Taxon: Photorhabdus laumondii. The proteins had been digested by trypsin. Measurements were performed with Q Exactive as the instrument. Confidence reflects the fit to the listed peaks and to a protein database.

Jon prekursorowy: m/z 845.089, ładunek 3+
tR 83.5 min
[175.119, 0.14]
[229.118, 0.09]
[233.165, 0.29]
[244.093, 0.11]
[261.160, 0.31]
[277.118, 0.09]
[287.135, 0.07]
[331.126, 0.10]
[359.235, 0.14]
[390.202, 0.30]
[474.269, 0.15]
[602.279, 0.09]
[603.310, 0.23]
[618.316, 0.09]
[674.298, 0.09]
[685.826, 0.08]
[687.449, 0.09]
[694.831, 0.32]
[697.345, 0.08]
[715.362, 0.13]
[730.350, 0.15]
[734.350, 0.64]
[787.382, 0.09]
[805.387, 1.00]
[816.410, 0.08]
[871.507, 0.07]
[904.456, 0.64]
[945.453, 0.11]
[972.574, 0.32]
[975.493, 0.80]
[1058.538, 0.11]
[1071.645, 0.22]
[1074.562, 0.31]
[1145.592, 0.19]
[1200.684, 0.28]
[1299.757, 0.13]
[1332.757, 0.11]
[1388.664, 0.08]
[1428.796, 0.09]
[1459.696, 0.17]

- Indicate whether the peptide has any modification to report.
  Yes. Modification(s): deamidation on N5.

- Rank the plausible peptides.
  ASGAN[Deamidated]SILTELSNEAVAVAMEDALR (0.95)

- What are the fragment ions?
  175.119 → y1
244.093 → NE internal
287.135 → b4
331.126 → SNE internal
474.269 → y4
602.279 → b7
603.310 → y5
697.345 → b8-H2O
715.362 → b8
734.350 → y6
787.382 → y7-H2O
805.387 → y7
816.410 → b9
904.456 → y8
945.453 → b10
975.493 → y9
1058.538 → b11
1074.562 → y10
1388.664 → b14
1459.696 → b15

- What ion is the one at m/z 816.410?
  Peak at m/z 816.410, assigned b9: the first 9 residues (ASGANSILT), charge 1+.

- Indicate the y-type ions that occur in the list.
  y1, y4, y5, y6, y7, y8, y9 and y10.

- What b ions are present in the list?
  b4, b7, b8, b9, b10, b11, b14 and b15.